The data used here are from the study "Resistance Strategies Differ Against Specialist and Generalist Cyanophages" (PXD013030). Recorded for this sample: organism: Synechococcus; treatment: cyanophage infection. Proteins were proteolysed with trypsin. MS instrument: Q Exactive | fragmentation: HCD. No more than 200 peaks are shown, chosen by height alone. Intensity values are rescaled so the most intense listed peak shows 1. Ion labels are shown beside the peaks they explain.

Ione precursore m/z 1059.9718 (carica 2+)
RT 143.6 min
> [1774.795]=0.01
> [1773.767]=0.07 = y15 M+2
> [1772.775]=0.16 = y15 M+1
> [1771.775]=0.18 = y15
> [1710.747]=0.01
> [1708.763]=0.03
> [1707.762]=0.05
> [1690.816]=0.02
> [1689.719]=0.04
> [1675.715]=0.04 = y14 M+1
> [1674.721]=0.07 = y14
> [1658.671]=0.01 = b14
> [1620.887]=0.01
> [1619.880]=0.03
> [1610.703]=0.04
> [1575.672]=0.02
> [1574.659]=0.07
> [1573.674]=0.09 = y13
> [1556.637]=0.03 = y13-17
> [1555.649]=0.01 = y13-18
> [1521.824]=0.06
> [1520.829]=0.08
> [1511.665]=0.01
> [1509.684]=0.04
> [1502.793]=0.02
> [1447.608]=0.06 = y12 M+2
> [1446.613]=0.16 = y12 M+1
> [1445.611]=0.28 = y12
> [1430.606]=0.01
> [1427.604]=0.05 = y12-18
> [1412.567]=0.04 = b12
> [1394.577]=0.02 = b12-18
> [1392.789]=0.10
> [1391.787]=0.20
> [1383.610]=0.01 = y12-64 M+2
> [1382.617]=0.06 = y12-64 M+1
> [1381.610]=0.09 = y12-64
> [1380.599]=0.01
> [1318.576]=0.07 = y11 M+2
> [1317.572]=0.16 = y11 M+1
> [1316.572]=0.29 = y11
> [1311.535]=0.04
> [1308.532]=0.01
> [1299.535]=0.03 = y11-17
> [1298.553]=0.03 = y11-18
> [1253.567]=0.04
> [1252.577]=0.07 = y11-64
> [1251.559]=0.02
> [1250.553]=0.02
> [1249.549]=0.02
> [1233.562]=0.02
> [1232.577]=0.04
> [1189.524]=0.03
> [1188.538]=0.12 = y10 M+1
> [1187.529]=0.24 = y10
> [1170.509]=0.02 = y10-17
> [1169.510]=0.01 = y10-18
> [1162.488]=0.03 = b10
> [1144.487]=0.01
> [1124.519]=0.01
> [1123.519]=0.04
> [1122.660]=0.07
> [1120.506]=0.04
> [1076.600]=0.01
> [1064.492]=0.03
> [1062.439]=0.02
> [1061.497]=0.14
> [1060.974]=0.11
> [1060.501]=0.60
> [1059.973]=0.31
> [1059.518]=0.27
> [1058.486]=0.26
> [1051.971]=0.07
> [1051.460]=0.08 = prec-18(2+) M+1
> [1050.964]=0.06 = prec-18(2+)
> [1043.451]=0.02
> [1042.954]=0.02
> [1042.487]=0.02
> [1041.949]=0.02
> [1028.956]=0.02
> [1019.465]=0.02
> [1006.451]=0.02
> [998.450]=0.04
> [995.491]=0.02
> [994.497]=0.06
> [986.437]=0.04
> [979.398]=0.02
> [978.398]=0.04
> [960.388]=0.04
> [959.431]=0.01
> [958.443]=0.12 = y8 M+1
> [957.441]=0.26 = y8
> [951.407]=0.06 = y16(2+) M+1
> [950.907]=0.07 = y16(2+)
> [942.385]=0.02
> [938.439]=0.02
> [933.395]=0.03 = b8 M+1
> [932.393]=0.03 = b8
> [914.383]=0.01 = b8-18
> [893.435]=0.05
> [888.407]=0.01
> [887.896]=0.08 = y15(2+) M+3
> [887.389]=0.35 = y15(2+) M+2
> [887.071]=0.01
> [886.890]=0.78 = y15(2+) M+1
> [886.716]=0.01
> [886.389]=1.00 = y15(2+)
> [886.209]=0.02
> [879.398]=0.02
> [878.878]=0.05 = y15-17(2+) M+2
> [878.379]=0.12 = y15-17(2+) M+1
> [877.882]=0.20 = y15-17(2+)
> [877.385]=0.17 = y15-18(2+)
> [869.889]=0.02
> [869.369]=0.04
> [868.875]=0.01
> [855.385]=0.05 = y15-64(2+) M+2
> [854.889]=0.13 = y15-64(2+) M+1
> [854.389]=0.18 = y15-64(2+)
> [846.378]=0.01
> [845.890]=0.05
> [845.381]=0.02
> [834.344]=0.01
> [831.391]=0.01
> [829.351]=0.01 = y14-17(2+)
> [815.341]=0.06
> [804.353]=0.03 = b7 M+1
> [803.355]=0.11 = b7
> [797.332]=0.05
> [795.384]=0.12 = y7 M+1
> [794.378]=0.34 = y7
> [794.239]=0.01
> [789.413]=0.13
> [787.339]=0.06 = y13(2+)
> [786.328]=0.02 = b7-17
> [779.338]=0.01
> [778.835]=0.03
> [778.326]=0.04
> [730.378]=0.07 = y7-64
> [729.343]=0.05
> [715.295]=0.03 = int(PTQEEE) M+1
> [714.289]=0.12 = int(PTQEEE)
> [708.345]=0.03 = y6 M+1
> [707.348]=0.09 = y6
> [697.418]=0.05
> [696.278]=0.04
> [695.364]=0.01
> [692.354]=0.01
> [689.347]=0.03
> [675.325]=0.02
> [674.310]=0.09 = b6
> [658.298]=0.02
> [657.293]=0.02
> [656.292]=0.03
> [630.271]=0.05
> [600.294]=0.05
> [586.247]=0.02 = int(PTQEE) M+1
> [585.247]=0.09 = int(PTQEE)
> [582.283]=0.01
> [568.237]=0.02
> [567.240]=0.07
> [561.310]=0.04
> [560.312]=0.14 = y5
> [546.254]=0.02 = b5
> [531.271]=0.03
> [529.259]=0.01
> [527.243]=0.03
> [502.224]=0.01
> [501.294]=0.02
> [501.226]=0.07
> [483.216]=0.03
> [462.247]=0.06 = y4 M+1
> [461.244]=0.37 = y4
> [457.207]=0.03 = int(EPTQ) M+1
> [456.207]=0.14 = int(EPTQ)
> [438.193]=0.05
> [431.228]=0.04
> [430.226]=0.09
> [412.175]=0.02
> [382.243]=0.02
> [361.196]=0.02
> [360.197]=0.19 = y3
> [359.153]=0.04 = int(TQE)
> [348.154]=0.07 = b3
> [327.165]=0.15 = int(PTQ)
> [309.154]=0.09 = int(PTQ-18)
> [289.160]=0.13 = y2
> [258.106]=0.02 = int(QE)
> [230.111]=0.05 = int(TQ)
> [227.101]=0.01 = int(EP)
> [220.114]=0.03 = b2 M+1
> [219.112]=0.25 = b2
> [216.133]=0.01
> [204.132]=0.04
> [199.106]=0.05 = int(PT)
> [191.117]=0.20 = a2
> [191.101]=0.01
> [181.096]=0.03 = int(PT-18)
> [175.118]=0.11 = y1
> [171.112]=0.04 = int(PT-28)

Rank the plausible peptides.
* AFEPTQEEETYSM(ox)VTANR (confident, 99%)

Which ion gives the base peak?
m/z: 886.389 | Ion: y15(2+) | Description: the last 15 residues (PTQEEETYSMVTANR), charge 2+

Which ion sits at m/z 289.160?
The m/z 289.160 peak is y2, meaning the last 2 residues (NR), charge 1+.

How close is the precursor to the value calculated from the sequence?
Since the calculated m/z is 1059.9679, the error works out to +3.7 ppm.

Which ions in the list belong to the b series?
b2, b3, b5, b6, b7, b8, b10, b12 and b14.